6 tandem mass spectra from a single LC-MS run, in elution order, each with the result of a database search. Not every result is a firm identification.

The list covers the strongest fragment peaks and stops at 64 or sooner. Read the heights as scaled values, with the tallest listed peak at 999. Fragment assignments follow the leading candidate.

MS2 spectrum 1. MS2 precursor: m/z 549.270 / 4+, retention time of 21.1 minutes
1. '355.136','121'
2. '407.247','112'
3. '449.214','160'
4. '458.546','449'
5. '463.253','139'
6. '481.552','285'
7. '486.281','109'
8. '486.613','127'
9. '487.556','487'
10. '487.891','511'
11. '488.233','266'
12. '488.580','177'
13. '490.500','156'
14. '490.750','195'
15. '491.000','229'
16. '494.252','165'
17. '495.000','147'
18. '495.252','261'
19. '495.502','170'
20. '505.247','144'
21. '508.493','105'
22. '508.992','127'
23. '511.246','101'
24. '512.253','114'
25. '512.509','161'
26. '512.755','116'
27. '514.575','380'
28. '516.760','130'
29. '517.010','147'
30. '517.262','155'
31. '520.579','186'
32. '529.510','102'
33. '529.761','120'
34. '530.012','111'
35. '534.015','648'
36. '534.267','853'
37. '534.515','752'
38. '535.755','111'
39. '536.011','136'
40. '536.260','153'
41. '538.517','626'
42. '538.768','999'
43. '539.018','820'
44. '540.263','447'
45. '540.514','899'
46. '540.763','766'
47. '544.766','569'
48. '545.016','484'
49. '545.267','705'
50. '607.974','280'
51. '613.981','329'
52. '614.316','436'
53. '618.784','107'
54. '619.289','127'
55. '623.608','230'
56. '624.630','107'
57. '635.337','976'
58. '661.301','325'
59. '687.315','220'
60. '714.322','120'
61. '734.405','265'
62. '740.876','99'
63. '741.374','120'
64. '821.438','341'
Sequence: no reliable match

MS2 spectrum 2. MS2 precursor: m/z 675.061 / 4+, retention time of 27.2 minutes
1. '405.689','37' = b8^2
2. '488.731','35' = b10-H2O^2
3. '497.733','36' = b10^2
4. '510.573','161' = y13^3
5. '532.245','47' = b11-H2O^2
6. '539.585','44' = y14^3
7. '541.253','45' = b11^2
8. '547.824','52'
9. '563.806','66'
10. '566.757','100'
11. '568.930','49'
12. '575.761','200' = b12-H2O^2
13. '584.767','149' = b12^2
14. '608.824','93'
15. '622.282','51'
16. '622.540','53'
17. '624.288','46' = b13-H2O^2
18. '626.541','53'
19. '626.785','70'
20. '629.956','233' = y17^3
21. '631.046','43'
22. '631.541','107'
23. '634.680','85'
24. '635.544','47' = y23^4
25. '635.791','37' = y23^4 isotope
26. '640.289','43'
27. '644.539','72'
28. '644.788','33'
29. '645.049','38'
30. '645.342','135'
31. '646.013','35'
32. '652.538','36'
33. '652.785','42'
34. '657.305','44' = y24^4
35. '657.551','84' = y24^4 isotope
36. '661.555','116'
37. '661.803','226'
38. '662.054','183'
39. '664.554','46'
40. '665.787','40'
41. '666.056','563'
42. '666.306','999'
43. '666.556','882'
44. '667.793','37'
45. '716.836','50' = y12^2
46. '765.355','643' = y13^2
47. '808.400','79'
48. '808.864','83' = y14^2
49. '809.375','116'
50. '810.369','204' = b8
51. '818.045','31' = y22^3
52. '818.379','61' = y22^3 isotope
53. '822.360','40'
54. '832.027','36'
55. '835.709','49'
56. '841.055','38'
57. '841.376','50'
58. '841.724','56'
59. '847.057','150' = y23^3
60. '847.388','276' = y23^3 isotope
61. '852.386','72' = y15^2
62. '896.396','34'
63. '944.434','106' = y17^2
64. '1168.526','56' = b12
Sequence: ASSSYRGTPSSSPVSPQES(+79.97)PKHESK - 20%; alternatively ASSSYRGTPSSSPVSPQESPKHES(+79.97)K - 15%; alternatively ASSSYRGTPSSSPVS(+79.97)PQESPKHESK - 5%; alternatively other - 60%
The site of the modification is ambiguous.

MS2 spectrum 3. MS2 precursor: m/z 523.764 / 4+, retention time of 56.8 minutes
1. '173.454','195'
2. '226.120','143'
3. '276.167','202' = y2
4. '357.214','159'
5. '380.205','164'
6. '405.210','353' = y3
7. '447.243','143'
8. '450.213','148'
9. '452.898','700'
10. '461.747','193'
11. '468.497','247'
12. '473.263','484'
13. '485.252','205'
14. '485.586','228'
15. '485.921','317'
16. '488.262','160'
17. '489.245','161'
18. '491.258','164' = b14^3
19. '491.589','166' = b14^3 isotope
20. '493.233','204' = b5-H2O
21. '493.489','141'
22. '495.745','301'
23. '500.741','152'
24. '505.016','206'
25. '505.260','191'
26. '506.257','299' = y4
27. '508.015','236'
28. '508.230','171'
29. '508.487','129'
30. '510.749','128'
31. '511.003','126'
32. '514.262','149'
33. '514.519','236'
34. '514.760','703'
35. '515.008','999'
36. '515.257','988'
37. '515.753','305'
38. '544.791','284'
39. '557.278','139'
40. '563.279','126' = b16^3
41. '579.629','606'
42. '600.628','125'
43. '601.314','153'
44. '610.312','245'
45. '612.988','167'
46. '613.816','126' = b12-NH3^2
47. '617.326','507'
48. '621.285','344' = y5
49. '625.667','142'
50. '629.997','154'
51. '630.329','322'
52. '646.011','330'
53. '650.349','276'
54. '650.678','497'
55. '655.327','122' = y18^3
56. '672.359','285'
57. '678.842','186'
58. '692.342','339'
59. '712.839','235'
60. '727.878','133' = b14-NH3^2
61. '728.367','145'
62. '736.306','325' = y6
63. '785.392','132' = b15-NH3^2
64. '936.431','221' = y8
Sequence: QDGPLPKPHSVSLN(+0.98)DTETR - 75%; alternatively other - 25%

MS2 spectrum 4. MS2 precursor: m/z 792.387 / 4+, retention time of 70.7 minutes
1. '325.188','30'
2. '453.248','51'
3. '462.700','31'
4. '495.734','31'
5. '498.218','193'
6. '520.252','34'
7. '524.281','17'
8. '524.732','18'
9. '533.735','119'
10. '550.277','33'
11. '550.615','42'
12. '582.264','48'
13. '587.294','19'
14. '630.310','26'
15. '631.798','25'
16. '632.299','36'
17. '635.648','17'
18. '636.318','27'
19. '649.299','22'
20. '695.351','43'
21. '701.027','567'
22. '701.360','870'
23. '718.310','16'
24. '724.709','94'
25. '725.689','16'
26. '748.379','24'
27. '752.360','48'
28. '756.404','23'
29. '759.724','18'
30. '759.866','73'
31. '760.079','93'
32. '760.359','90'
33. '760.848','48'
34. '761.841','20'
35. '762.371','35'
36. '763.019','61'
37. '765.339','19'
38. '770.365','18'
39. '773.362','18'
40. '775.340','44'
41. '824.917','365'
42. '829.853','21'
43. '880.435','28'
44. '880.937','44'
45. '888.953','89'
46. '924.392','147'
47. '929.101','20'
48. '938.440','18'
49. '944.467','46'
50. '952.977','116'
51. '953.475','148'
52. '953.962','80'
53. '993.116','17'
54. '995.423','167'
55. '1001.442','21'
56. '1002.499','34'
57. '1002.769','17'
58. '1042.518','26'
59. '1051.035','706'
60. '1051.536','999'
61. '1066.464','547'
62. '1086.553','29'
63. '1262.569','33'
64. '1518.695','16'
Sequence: no confident match

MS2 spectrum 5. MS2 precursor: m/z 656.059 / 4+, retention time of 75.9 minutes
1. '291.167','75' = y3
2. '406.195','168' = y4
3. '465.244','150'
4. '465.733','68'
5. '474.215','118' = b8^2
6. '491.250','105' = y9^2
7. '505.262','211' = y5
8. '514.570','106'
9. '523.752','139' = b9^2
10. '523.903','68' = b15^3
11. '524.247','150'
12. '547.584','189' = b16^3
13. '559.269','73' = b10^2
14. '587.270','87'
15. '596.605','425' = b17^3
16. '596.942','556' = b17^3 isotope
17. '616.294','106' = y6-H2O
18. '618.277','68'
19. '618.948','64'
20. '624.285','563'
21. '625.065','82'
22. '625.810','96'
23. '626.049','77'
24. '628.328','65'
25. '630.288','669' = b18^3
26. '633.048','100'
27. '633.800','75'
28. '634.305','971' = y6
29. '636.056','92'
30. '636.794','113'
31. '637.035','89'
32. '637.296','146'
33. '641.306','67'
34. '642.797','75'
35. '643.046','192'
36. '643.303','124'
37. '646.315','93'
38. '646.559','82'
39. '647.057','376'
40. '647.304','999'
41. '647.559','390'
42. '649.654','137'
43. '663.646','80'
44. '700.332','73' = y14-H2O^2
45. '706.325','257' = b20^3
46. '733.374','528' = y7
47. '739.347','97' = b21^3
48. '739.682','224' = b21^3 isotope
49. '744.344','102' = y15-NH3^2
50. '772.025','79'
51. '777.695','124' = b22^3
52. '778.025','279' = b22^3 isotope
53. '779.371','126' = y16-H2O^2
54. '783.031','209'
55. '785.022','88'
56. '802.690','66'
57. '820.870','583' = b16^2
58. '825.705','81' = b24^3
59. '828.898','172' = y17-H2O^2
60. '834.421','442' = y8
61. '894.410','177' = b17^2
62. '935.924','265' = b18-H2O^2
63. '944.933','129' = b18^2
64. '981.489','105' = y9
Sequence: LHDEDHTVVASN(-17.03)NGPAFTVEVDGSK - 35%; alternatively LHDEDHTVVASNN(-17.03)GPAFTVEVDGSK - 35%; alternatively other - 30%
The site of the modification is ambiguous.

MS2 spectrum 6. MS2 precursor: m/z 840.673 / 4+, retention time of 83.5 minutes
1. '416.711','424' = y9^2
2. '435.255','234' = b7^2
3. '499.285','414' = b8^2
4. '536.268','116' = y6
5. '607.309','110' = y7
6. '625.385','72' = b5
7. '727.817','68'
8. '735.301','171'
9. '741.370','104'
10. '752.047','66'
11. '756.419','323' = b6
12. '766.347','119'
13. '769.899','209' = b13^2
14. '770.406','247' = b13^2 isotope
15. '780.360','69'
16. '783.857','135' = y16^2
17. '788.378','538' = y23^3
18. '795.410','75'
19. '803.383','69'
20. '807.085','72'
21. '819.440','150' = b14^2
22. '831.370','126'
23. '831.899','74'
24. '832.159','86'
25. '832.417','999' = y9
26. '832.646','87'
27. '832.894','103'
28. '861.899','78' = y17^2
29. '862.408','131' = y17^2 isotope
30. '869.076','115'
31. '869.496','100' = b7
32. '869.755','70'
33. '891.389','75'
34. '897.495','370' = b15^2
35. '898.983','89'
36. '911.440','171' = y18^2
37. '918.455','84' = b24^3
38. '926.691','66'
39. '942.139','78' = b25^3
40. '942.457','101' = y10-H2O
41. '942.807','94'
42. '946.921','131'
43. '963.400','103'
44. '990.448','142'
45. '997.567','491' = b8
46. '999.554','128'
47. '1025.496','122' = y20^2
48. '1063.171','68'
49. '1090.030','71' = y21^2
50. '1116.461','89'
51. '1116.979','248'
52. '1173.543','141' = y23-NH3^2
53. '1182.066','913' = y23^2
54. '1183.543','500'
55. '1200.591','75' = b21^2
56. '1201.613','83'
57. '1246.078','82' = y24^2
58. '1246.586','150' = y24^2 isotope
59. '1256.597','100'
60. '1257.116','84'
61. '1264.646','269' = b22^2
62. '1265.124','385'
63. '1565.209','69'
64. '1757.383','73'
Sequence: QRLQVMIQPSEDIVRPEN(-17.03)GPEQPQAGSSASK - 35%; alternatively other - 65%

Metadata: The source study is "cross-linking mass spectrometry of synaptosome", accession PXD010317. The sample is from Mus musculus. Synaptosomes/microsomes isolated by sucrose-gradient centrifugation, cross-linked with 1 mM DSSO, reduced, alkylated, Lys-C/trypsin digested, SCX fractionated; C18 reversed-phase LC on Orbitrap with CID-MS2-MS3-ETD-MS2 acquisition. The digestion used trypsin. Acquired on LTQ Orbitrap Elite with CID.